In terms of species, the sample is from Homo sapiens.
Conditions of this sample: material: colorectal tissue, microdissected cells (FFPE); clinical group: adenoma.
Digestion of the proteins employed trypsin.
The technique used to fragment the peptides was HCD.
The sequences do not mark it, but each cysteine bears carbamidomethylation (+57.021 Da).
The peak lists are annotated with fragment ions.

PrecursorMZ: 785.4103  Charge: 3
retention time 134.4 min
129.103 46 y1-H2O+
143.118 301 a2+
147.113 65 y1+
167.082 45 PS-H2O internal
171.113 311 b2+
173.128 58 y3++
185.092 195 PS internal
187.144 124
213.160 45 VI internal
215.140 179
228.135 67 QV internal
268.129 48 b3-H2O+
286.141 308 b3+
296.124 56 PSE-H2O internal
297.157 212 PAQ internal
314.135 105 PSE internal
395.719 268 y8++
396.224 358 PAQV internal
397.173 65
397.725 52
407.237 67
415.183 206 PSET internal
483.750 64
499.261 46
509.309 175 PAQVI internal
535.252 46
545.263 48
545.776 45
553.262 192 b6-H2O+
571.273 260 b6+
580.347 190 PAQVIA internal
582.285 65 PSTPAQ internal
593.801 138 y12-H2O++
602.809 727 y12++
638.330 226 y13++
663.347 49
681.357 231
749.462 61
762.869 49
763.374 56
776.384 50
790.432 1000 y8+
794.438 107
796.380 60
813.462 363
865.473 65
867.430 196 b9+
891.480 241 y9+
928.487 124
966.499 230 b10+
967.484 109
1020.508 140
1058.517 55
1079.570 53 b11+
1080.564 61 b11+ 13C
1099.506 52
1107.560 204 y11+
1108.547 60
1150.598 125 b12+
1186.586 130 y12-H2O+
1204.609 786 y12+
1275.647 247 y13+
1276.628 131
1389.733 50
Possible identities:
1) GLDPSTPAQVIAPSETPSSSSVVK (0.99)
Elemental formula: C101H168N26O38
Theoretical neutral mass: 2353.2013 Da
Precursor error: +3.3 ppm
Observed mass: 2353.209 Da
Order not shown by the fragments: G1-L2, P4-T6, P7-Q9, S14-E15, P17-S21